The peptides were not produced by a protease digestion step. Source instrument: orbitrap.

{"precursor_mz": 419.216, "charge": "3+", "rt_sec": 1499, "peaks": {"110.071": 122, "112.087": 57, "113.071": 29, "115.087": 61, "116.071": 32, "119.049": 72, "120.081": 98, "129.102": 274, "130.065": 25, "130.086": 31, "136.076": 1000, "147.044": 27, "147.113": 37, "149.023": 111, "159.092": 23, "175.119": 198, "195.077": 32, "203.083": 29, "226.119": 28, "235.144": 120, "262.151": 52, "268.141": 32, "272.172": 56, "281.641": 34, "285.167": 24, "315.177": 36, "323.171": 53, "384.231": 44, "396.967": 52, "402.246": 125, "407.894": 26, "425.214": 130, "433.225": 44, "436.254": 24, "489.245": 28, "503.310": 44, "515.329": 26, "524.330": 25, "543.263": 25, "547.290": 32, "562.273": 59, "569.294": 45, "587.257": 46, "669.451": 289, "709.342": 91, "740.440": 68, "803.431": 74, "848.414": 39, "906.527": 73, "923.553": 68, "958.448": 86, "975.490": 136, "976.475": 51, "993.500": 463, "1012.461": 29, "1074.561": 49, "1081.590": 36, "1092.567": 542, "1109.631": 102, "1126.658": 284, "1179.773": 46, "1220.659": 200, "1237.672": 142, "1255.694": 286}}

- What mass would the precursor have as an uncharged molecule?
  1254.626 Da, found by subtracting 1.00728 from the m/z and multiplying the difference by 3.

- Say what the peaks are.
  175.12 y1+ +R, 262.15 y2+ +S, 425.21 y3+ +Y, 562.27 y4+ +H, 281.64 y4++, 709.34 y5+ +F, 433.23 y6++ +R, 993.50 y7+ +Q, 1092.57 y8+ +V, 848.41 y6-NH3+, 975.49 y7-H2O+, 1074.56 y8-H2O+, 976.48 b7-H2O+, 235.14 a2+, 285.17 int. QR, 569.29 int. QRFH, 110.07 H immonium, 112.09 R-NH3 immonium, 120.08 F immonium, 136.08 Y immonium

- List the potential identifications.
    YVQRFHYSR: secure
Looks chimeric with: EWRDKLRPR (3+), giving 272.17 y2+, 587.26 b4+, 669.45 y5+, 1081.59 b8+, 1126.66 y8+